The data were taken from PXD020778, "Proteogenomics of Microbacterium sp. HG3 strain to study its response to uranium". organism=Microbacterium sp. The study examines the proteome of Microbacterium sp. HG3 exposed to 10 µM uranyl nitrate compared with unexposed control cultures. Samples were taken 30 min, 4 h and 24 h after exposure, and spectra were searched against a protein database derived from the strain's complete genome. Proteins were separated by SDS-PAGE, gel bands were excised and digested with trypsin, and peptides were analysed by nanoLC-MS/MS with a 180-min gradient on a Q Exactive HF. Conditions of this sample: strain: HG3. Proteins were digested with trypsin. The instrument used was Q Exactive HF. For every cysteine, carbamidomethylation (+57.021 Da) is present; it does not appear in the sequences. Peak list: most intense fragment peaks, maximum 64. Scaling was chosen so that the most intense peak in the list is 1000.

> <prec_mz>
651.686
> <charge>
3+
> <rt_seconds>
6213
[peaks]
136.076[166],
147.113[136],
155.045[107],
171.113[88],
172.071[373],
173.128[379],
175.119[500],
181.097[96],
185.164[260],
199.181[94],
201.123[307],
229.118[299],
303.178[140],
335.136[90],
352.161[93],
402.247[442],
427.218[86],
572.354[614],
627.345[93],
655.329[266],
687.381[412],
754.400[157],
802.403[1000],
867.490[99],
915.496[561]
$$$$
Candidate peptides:
* GNPTVEVEVLLDDGIVQR - 90%
Explained intensity: 83%
Bonds covered: 8 of 17
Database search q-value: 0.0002
Neutral mass: 1952.036 Da
Order taken from the database: G1-N2, P3-L10, G14-I15
Identified fragments: 802.403 (y7), 572.354 (y5), 915.496 (y8), 175.119 (y1), 402.247 (y3), 687.381 (y6), 173.128 (internal TV-CO), 172.071 (b2), 201.123 (internal TV), 229.118 (internal VE), 655.329 (internal PTVEVE), 303.178 (y2), 155.045 (b2-NH3), 352.161 (b4-H2O), 171.113 (internal GI), 427.218 (internal PTVE)